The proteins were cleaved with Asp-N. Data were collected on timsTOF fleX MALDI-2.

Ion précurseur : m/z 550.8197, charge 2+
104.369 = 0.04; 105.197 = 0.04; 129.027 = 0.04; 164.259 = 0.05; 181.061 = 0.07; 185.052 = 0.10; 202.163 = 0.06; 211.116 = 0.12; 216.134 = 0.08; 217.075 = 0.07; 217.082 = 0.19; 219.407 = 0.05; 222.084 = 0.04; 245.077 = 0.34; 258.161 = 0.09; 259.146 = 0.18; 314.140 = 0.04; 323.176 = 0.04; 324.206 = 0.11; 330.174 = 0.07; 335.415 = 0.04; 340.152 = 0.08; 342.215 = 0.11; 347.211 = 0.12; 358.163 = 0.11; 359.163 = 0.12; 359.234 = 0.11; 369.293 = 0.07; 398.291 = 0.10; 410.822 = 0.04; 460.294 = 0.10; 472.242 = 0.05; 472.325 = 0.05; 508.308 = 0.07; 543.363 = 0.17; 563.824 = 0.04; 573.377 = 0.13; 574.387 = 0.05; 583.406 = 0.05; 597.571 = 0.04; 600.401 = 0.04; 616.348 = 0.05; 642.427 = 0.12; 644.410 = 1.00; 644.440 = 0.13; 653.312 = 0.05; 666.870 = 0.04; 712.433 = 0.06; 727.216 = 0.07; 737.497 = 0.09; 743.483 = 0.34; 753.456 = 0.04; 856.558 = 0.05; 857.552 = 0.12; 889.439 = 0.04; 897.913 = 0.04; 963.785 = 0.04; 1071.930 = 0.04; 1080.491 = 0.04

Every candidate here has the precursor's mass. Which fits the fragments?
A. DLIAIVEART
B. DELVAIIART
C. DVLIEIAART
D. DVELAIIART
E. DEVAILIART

B, which is DELVAIIART. b and y ions matched: 0 for A, 7 for B, 0 for C, 3 for D and 4 for E.

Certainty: very strong
Interpreted peaks: 217.08 a2+; 245.08 b2+; 258.16 y2-H2O+; 330.17 y3-NH3+; 340.15 b3-H2O+; 358.16 b3+; 460.29 y4+; 573.38 y5+; 644.41 y6+; 743.48 y7+; 856.56 y8+